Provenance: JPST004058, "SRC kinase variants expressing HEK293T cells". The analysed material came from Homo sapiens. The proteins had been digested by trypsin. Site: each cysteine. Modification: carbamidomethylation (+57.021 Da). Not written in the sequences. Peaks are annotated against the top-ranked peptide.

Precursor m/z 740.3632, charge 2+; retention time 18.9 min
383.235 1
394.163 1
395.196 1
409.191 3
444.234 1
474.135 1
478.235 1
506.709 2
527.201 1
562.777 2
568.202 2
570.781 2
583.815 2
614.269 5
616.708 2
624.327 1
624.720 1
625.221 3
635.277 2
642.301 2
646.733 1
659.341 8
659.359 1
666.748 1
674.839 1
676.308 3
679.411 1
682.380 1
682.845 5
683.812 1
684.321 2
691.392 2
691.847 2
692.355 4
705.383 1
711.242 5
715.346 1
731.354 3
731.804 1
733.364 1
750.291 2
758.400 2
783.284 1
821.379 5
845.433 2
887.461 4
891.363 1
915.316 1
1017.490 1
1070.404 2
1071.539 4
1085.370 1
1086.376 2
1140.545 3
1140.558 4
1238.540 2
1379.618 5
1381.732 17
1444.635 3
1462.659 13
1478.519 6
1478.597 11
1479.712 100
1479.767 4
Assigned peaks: 409.191 b3; 570.781 y11-H3PO4++; 624.327 b6-H3PO4; 635.277 b5; 642.301 y6-NH3; 659.341 y6; 683.812 y12++; 731.354 precursor-H2O++; 758.400 y7; 821.379 b7; 845.433 y8; 1017.490 b9; 1071.539 y10; 1140.558 y11-H3PO4; 1238.540 y11; 1479.712 precursor
Shortlist:
  IKS[Phospho]PESVPVDSNK | 90%
Modifications: phosphorylation on S3 | Theoretical neutral mass: 1478.7018 Da | Explained intensity: 51% | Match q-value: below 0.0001 | Protein match: ATPase family AAA domain-containing protein 5 (ATAD5, Q96QE3) | Protein positions: 84-96 | Organism: Homo sapiens | Measured neutral mass: 1478.712 Da | Residues whose order the peaks leave open: P4-E5, P8-V9, D10-K13